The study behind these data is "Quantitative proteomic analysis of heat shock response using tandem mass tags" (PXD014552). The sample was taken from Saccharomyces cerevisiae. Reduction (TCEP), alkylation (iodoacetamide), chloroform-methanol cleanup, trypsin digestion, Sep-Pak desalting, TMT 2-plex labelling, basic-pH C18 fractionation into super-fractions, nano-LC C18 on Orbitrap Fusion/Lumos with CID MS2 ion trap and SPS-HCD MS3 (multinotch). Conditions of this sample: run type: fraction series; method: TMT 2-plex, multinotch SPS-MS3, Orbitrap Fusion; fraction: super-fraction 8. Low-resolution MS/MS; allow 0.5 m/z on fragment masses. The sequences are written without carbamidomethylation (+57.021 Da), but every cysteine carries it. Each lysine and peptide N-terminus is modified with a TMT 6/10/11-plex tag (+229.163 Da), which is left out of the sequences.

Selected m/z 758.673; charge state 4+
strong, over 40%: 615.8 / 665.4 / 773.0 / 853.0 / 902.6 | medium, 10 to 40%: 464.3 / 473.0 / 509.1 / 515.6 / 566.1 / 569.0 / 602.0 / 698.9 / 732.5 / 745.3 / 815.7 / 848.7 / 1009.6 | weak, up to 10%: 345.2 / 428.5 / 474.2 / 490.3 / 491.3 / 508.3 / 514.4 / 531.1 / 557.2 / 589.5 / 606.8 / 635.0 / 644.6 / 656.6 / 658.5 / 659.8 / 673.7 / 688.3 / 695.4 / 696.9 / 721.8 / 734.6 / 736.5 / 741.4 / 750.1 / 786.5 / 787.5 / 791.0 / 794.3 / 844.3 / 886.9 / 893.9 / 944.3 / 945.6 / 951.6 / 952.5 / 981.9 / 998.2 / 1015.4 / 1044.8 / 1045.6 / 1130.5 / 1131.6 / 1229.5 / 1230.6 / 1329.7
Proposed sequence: no reliable match